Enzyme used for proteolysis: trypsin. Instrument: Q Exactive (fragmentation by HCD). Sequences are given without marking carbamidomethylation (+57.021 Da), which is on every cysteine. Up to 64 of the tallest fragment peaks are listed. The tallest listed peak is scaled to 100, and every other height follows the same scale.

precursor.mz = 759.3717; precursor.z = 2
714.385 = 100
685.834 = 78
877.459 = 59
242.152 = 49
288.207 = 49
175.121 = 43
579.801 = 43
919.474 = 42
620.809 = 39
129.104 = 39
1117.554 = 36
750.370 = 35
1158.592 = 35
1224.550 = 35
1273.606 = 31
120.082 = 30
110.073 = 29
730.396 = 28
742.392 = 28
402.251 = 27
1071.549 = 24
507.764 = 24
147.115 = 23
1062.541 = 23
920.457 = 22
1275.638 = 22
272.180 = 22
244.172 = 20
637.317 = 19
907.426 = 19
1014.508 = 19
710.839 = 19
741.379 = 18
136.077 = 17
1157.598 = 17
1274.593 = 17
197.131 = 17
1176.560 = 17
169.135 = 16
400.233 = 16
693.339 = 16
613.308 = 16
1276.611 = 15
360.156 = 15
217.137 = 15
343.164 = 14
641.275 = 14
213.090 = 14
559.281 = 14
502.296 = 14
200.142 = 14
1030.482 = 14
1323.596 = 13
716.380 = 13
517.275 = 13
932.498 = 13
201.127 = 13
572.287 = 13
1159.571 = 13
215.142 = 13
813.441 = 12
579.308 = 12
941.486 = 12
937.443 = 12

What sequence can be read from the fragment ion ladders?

With a charge of 2+, the precursor at m/z 759.3717 amounts to 1516.729 Da as a neutral molecule.

The y ladder begins at 19.018 (water plus a proton) and is read from the C-terminus:
y1 175.121: +156.103 = R
y2 288.207: +113.086 = L/I
y3 402.251: +114.044 = N
y4 517.275: +115.024 = D
y6 730.396: +213.121 = a gap that could be G + R, or N + V
y7 877.459: +147.063 = F
y8 1014.508: +137.049 = H
y9 1071.549: +57.041 = G
y10 1158.592: +87.043 = S
y11 1273.606: +115.014 = D
From the final y ion to the whole peptide (MH+): 244.13 = a gap that could be F + P, or L/I + M

In the b series, reading runs from the N-terminus and begins at a proton (1.007):
b ion 360.156: +359.149 = an unread stretch
b ion 641.275: +281.119 = an unread stretch

From these steps alone: (244.13 Da)DSGHF(213.121 Da)DNLR. L = Leu or Ile.

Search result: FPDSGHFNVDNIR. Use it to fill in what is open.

Gap 244.13 -> FP (244.121)
Gap 213.121 -> NV (213.111)
Peptide mass: 1516.706 Da (calculated).

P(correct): 99%
Peak labels: [(685.834, "y12 2+"), (877.459, "y7"), (288.207, "y2"), (175.121, "y1"), (579.801, "y10 2+"), (750.370, "precursor-H2O 2+"), (1158.592, "y10"), (1273.606, "y11"), (120.082, "imm F"), (110.073, "imm H"), (730.396, "y6"), (402.251, "y3"), (1071.549, "y9"), (507.764, "y8 2+"), (637.317, "y11 2+"), (1014.508, "y8"), (360.156, "b3"), (217.137, "a2"), (343.164, "internal DNI"), (641.275, "b6"), (517.275, "y4")]